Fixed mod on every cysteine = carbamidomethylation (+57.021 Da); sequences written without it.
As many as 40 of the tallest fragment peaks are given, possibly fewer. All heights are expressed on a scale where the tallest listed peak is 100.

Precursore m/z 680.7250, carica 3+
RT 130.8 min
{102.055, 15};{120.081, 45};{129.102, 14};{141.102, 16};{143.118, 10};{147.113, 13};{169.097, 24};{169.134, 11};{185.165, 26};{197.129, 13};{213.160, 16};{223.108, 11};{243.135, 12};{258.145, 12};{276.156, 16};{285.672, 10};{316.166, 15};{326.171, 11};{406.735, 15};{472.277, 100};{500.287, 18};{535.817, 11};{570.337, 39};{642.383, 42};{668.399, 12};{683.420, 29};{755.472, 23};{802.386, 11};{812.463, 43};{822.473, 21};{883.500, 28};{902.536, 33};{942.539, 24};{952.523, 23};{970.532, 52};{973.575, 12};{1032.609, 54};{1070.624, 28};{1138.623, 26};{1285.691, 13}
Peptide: RVSVQLEASPAFLAVPVEK - 99%
Mods: none
Molecular formula: C93H154N24O27
Calculated mass: 2039.1415 Da
Precursor error: +5.7 ppm
Explained intensity: 83%
Bond coverage: 12 of 18
From protein: Alpha-2-macroglobulin (A2M, P01023)
Residues: 823-841
Organism: Homo sapiens
Measured neutral mass: 2039.153 Da
Residues the ladder does not order: R1-Q5, A14-V15, P16-V17
Marked peaks: y4 472.277, b9 970.532, b2-NH3^2 120.081, b7 812.463, y6 642.383, b5 570.337, y8 902.536, b6 683.420, b8 883.500, y10 1070.624, b11 1138.623, PA internal 169.097, a9 942.539, y7 755.472, b9-H2O 952.523, PAFLA internal 500.287, PA-CO internal 141.102, y2 276.156, b7^2 406.735, PAF internal 316.166, immonium E 102.055, y1-H2O 129.102, y1 147.113, VP internal 197.129, b12 1285.691, LE internal 243.135, y2-H2O 258.145, y9 973.575, y10^2 535.817, VP-CO internal 169.134, PVE internal 326.171, b5^2 285.672

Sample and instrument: The material is from Homo sapiens. Sample details: material: stimulated saliva; extract: LysC and trypsin digest; method: nano-LC C18 reversed phase, Q Exactive HF, top12 DDA HCD. MS2 fragmentation method: HCD.